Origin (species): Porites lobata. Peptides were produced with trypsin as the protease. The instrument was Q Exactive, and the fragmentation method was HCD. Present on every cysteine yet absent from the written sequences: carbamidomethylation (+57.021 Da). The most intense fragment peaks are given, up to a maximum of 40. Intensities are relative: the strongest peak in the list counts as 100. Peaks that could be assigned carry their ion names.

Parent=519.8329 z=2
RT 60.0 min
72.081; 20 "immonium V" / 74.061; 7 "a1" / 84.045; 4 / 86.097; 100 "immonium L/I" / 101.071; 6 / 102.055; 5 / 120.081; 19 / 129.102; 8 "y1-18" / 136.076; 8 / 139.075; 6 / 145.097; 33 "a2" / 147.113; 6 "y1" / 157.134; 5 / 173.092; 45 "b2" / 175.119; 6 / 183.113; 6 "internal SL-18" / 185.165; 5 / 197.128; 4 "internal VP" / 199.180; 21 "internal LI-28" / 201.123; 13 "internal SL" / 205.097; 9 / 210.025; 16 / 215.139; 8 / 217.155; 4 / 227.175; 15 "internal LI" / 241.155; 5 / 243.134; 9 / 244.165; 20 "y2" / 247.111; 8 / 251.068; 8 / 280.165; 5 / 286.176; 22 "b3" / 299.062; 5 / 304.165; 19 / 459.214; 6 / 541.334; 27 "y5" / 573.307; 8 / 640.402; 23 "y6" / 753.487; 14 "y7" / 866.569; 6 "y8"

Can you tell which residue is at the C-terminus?
Lysine, symbol K.

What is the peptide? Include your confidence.
TALIVPSLPK (very high)

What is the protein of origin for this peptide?
Acyl-CoA synthetase short-chain family member 3, mitochondrial (PLOB_00035979, A0ABN8P410), residues 644 to 653.